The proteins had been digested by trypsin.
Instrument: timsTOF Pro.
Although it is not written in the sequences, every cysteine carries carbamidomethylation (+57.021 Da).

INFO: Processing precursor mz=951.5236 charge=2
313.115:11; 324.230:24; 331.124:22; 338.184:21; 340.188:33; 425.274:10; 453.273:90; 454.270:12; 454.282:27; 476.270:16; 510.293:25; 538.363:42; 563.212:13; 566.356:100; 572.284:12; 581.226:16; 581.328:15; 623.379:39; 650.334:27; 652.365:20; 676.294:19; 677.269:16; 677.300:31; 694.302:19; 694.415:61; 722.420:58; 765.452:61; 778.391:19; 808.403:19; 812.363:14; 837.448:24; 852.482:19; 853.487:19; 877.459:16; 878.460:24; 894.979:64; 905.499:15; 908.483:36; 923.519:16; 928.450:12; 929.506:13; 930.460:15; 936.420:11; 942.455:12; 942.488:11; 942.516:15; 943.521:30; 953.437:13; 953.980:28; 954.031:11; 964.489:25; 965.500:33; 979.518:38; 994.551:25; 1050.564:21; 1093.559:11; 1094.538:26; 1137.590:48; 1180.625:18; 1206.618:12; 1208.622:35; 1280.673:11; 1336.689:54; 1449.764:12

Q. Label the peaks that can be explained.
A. 324.230 b3; 338.184 y2; 340.188 int. PLE; 425.274 a4; 453.273 b4; 510.293 int. PLEIG; 538.363 a5; 566.356 b5; 581.328 int. PLEIGA; 623.379 b6; 694.415 b7; 722.420 y6; 765.452 b8; 837.448 y7; 852.482 b9; 853.487 b9 M+1; 894.979 y18(2+); 905.499 b10-H2O; 908.483 y8; 923.519 b10; 942.516 p-H2O(2+); 979.518 y9; 994.551 b11; 1050.564 y10; 1137.590 y11; 1180.625 b13; 1208.622 y12; 1336.689 y14; 1449.764 y15

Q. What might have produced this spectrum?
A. IPLEIGAASAAAN(+0.98)GLTLYR (0.99)

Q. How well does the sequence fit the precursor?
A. Theoretical m/z = 951.5202, thus error = +3.6 ppm.

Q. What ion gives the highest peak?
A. The peak at m/z 566.356 is b5: the first 5 residues (IPLEI), charge 1+.